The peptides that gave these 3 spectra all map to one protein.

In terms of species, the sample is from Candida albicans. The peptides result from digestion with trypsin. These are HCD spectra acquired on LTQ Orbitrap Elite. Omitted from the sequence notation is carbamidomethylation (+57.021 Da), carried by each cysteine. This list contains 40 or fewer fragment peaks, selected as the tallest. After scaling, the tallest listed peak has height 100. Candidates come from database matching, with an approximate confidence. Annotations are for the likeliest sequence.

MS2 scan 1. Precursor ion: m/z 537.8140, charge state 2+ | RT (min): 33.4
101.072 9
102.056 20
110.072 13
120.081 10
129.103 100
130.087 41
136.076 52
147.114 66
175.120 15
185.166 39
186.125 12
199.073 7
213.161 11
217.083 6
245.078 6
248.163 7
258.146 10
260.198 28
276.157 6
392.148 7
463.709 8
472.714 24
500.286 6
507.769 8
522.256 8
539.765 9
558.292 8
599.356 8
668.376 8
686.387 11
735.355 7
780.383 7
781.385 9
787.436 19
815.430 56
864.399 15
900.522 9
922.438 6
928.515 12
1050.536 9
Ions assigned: 129.103 y1-H2O, 147.114 y1, 815.430 b7, 130.087 y1-NH3, 260.198 y2, 102.056 imm(E), 787.436 a7, 928.515 b8, 686.387 b6, 900.522 a8, 599.356 b5, 668.376 b6-H2O, 500.286 b4
Suggested sequence: RIETVSELK - 99%

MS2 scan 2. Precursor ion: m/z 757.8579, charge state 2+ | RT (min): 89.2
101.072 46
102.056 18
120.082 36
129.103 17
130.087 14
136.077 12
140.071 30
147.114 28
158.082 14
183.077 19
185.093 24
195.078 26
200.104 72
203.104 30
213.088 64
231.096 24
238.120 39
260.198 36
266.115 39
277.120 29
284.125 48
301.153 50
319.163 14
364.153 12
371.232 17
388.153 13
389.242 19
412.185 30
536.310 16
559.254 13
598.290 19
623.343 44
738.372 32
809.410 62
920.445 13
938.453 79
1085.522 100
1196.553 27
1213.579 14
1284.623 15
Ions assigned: 1085.522 y9, 938.453 y8, 200.104 AQ internal, 213.088 b2-H2O, 809.410 y7, 301.153 TAQ internal, 284.125 b3-H2O, 101.072 imm(Q), 623.343 y5, 120.082 imm(F), 260.198 y2, 738.372 y6, 203.104 a2, 412.185 b4-H2O, 277.120 FE internal, 147.114 y1, 1196.553 y10-NH3, 231.096 b2, 389.242 y3, 598.290 y10-H2O^2, 102.056 a1, 371.232 y3-H2O, 129.103 y1-H2O, 536.310 y4, 1284.623 y11, 130.087 y1-NH3, 1213.579 y10, 920.445 y8-H2O, 559.254 b5-H2O, 364.153 SFE internal
Suggested sequence: ETAQFEADSFELK - 99%

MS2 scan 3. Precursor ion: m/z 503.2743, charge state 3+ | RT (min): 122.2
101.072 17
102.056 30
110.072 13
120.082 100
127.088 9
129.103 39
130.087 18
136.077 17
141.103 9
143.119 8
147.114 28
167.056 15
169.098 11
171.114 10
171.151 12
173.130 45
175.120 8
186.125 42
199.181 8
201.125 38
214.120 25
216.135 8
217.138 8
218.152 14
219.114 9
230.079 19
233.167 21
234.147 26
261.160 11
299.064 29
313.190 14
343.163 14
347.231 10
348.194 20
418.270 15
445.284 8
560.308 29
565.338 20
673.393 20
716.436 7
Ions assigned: 120.082 imm(F), 186.125 a2, 129.103 y1-H2O, 201.125 y4-NH3^2, 102.056 imm(E), 147.114 y1, 234.147 y2, 214.120 b2, 233.167 LF-CO internal, 565.338 y5, 130.087 y1-NH3, 418.270 y4, 313.190 b3, 261.160 LF internal, 347.231 y3, 171.114 VA internal, 219.114 FA internal, 216.135 y2-H2O, 143.119 VA-CO internal, 445.284 LFAL internal
Suggested sequence: NVVATTEDLFALSK - 99%

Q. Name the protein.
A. ATP synthase subunit 4 (ATP4, Q59ZE0).

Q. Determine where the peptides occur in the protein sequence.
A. RIETVSELK (131-139), NVVATTEDLFALSK (140-153), ETAQFEADSFELK (154-166).

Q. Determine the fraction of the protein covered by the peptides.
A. Of the 233 residues in the protein, the peptides cover 36, or 15%.